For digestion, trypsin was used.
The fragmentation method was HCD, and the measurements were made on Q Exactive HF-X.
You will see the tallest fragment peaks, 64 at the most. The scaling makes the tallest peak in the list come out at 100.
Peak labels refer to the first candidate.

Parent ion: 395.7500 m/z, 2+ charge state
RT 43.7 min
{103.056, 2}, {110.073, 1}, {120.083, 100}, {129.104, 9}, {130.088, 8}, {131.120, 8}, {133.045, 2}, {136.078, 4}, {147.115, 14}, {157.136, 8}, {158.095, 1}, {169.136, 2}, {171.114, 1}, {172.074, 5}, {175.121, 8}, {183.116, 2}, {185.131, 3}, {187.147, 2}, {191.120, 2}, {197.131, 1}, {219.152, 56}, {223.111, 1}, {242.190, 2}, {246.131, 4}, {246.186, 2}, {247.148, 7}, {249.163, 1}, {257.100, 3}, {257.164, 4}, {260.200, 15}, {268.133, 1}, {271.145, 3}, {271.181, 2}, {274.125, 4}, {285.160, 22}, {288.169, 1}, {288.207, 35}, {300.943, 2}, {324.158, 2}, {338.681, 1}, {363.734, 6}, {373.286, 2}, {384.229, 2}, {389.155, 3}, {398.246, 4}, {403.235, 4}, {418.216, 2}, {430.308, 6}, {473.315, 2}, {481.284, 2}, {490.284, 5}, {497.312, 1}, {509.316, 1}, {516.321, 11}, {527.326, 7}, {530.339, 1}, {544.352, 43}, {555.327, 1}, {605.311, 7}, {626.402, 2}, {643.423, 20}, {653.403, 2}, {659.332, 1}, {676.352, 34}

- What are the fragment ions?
  imm. F	120.08
y1-H2O	129.10
y1-NH3	130.09
y1	147.12
int. GL	171.11
int. NG	172.07
a2	219.15
y2-H2O	242.19
b2	247.15
y2	260.20
int. VNG	271.15
int. NGL	285.16
y3	373.29
int. VNGL	384.23
int. NGLL	398.25
b4	418.22
y4	430.31
y5-NH3	527.33
y5	544.35
y6-NH3	626.40
y6	643.42

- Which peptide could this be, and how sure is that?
  FVNGLLK (confidence 98%)

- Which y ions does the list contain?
  y1, y2, y3, y4, y5 and y6.

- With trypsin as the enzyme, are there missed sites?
  It has none.